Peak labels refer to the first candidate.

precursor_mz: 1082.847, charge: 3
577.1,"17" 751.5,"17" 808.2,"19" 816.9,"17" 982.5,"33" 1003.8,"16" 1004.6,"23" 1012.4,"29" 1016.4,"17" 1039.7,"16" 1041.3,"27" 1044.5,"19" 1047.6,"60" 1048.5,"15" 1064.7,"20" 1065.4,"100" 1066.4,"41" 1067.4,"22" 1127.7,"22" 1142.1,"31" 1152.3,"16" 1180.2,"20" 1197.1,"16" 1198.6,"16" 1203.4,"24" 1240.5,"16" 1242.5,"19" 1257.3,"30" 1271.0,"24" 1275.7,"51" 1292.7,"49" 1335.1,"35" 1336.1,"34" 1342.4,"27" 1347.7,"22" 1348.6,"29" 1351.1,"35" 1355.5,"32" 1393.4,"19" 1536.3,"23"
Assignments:
577.1,y4 or y9++
751.5,b14++
808.2,b15-H2O++
816.9,b15++
1047.6,b19++
1065.4,y8
1066.4,y8 13C
1152.3,y9
1197.1,b22++
1271.0,b23++
1335.1,b24++
1536.3,b27++ or y27-H2O++
Peptide: RAVLAGIYNTTELVMMQDSSPDFEDTWR isolated at M+1 [85%]; or other [15%]
Modified residues: none | Elemental formula: C141H217N37O47S2 | Share of listed intensity explained: 35% | Cleavages seen: 7 of 27 | Neutral mass: 3245.519 Da (M+1 peak)

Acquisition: The peptides result from digestion with trypsin. Precursors were fragmented using CID. The fragment scans are low resolution (about ±0.5 m/z).